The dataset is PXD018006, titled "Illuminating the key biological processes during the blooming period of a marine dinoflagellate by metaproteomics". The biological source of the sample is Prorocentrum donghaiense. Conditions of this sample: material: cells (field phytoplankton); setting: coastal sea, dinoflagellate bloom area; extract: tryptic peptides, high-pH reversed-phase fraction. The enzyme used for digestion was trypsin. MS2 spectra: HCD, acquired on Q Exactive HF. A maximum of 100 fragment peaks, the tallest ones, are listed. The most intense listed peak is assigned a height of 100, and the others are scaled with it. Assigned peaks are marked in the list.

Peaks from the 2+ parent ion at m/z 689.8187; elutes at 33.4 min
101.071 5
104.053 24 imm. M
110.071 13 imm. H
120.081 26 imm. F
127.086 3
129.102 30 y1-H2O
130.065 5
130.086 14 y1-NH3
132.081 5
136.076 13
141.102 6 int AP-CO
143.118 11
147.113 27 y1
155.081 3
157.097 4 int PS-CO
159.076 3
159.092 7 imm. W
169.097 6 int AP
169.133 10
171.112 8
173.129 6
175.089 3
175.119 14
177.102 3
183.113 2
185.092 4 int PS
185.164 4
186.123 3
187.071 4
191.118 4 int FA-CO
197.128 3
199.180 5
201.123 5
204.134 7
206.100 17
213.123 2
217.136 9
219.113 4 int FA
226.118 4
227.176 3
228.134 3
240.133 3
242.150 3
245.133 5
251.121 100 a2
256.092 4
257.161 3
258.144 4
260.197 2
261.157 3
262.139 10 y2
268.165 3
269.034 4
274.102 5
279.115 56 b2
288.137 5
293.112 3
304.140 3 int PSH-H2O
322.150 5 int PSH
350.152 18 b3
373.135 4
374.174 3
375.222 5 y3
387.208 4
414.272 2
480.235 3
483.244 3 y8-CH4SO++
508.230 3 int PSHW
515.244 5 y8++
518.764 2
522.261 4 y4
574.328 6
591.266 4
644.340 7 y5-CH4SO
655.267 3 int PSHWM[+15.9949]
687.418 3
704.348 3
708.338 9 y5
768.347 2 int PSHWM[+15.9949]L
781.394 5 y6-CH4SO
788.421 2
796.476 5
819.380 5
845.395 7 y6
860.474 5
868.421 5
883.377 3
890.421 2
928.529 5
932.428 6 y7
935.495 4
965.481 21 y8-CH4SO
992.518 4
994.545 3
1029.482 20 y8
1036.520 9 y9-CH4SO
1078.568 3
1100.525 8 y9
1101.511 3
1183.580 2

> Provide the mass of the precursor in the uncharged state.
Computed: 1377.623 Da. Method: (m/z − 1.00728) × 2.

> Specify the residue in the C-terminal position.
Lysine [K].

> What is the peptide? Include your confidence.
MFAPSHWM[+15.9949]LDK (almost certain)

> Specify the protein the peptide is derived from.
40S ribosomal protein S4 (PCOR1329_LOCUS21485, A0ABN9RRE6, Prorocentrum cordatum), residues 12 to 22.

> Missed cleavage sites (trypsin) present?
No site was missed.

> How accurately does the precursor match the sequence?
The deviation from the calculated m/z of 689.8178 is +1.4 ppm.